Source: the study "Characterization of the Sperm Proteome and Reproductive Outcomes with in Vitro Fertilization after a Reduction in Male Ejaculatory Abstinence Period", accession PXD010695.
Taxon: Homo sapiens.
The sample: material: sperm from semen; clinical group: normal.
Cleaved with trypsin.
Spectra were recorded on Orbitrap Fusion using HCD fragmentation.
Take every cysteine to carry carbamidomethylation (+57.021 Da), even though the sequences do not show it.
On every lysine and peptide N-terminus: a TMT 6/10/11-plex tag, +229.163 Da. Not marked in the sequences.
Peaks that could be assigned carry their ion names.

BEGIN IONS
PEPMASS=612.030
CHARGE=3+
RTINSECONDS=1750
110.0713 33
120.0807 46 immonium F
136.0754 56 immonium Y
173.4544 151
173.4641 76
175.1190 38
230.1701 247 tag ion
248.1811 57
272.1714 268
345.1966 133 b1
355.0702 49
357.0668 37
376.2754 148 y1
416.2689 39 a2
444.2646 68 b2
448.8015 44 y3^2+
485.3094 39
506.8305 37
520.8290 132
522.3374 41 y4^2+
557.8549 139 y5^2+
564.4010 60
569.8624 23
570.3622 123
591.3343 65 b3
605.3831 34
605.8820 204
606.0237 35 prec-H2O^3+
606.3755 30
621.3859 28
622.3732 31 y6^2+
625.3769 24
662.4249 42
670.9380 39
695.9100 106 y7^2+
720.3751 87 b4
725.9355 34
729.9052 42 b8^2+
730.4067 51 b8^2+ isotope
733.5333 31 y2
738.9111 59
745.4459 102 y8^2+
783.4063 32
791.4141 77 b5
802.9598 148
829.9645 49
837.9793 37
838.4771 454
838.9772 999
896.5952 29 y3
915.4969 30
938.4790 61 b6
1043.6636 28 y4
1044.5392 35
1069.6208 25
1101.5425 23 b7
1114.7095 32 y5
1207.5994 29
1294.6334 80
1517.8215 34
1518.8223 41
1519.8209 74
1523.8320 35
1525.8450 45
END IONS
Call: DVFEAFYKK, probability 99%
Modified residues: only the fixed ones
Formula: C80[13C]12H139N14[15N]3O21
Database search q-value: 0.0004
Measured neutral mass: 1833.068 Da
Order taken from the database: none